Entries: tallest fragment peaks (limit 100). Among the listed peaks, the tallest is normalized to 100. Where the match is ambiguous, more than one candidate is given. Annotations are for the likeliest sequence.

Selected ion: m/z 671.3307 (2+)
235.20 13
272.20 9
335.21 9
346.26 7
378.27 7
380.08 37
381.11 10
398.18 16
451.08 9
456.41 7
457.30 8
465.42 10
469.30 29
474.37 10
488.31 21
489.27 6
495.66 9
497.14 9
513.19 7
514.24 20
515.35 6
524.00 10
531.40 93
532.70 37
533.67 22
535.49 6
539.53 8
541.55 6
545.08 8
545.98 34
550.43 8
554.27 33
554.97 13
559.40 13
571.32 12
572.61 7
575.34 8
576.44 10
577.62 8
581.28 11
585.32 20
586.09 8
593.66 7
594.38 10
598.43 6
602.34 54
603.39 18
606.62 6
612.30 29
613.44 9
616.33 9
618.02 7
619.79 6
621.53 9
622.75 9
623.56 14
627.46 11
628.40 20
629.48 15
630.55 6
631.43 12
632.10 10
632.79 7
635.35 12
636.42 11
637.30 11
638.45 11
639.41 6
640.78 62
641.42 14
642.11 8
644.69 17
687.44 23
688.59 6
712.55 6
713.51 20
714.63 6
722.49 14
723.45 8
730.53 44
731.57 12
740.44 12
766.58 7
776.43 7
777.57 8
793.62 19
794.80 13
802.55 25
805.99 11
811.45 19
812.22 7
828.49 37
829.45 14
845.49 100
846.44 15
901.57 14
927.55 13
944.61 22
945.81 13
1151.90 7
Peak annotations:
- 346.26: y2+
- 474.37: y3+
- 531.40: y4+
- 602.34: y5+
- 730.53: y6+
- 845.49: y7+
- 944.61: y8+
- 554.27: y9++
- 235.20: b2+
- 398.18: b3+
- 612.30: b5+
- 740.44: b6+
- 811.45: b7+
- 456.41: y3-H2O+
- 457.30: y3-NH3+
- 828.49: y7-NH3+
- 927.55: y8-NH3+
- 594.38: b5-H2O+
- 722.49: b6-H2O+
- 469.30: a4+
- 603.39: y5+ isotope
- 613.44: b5+ isotope
- 731.57: y6+ isotope
- 829.45: y7-NH3+ isotope
- 846.44: y7+ isotope
- 945.81: y8+ isotope
Likeliest peptide: FSYVDQAGQK[Carbamyl]R
Confidence: 90%
Modifications: carbamylation on K10; Chemical formula: C58H88N18O19; Calculated monoisotopic mass: 1340.6473 Da; Precursor error: -0.3 ppm; Order taken from the database: F1-S2, K10-R11

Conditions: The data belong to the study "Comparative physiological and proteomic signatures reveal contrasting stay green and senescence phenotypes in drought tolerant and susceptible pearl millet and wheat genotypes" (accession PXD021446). The study covers Triticum aestivum and [Pennisetum] glaucum subsp. monodii. Sample details: extract: total protein, SDS-PAGE pre-fractionated, in-gel tryptic digest. The protease here was trypsin. These are CID spectra acquired on LTQ Orbitrap Elite. Low-resolution MS/MS; allow 0.5 m/z on fragment masses.